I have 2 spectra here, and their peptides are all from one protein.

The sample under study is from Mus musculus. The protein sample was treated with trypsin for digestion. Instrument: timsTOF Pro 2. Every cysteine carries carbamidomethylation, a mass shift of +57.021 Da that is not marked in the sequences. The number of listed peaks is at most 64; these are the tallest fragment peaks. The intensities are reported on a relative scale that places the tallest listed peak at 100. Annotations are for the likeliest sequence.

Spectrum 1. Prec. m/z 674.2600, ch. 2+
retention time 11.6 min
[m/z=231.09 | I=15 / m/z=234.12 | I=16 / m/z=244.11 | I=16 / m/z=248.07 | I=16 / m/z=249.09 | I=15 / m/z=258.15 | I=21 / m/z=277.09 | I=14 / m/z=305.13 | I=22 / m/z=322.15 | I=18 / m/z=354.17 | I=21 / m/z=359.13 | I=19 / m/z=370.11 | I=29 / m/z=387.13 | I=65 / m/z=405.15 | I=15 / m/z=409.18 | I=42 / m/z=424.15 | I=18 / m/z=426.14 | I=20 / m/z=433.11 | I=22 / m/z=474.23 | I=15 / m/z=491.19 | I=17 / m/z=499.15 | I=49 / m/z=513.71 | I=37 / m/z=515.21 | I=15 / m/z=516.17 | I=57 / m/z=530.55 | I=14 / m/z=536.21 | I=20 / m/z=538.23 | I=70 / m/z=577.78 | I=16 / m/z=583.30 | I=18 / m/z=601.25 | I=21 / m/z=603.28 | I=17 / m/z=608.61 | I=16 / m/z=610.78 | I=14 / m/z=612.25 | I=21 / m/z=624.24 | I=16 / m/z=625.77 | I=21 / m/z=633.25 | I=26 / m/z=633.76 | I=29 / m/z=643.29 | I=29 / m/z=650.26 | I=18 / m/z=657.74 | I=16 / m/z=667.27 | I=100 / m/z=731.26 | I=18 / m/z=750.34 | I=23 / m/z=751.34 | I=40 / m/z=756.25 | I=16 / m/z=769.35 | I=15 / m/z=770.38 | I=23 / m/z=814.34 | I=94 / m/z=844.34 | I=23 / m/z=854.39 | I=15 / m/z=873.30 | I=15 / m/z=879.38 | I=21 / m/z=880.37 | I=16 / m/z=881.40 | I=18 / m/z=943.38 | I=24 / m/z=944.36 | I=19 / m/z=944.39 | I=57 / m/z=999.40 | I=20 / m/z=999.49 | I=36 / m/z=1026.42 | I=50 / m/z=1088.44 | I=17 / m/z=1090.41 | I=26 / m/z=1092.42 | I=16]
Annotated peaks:
667.27 → y5
814.34 → y6
538.23 → y4
387.13 → b3-H2O
516.17 → b4-H2O
1026.42 → y8-CH4SO
409.18 → y3
1090.41 → y8
943.38 → y7
750.34 → y6-CH4SO
305.13 → y2-NH3
879.38 → y7-CH4SO
322.15 → y2
405.15 → b3
474.23 → y4-CH4SO
ID: EQM(ox)EFEESM(ox)R (99%)

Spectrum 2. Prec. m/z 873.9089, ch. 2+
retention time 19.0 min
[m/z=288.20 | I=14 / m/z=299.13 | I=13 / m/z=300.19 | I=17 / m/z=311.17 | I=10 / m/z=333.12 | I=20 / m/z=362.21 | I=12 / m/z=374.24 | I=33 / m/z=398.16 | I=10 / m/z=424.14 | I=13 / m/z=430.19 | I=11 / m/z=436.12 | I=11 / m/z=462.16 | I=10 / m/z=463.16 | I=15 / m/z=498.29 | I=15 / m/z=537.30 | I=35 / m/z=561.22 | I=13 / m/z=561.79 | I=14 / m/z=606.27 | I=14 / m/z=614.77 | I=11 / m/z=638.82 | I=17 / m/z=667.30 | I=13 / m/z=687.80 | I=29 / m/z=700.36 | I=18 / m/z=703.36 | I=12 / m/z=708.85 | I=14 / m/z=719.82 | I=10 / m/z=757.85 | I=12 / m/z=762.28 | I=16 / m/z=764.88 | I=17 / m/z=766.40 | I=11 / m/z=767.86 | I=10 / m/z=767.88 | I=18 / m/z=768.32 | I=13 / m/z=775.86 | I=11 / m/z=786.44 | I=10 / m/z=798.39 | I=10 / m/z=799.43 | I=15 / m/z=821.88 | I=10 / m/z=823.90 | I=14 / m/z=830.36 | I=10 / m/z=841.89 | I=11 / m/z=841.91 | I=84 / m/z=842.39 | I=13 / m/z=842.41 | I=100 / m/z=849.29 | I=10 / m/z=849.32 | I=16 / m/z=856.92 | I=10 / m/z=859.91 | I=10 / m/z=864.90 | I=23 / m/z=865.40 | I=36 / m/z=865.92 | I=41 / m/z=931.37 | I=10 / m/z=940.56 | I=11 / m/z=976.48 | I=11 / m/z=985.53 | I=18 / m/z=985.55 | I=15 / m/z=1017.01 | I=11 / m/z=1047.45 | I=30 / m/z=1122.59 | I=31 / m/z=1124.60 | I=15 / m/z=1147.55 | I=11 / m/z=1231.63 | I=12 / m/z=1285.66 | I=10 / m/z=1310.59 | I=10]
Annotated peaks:
842.41 → precursor-CH4SO^2+ M+1
841.91 → precursor-CH4SO^2+
865.40 → precursor-NH3^2+
537.30 → y4
374.24 → y3
1122.59 → y9
1047.45 → b9
864.90 → precursor-H2O^2+
333.12 → b3
700.36 → y5
985.53 → y8
764.88 → y12^2+
849.32 → b7
762.28 → b6
799.43 → y6
561.79 → y9^2+
462.16 → b4
398.16 → b4-CH4SO
1285.66 → y10
931.37 → b8-NH3
ID: AM(ox)NEYHSVVYYQVK (99%)

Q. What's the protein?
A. Dedicator of cytokinesis protein 2 (Dock2, Q8C3J5).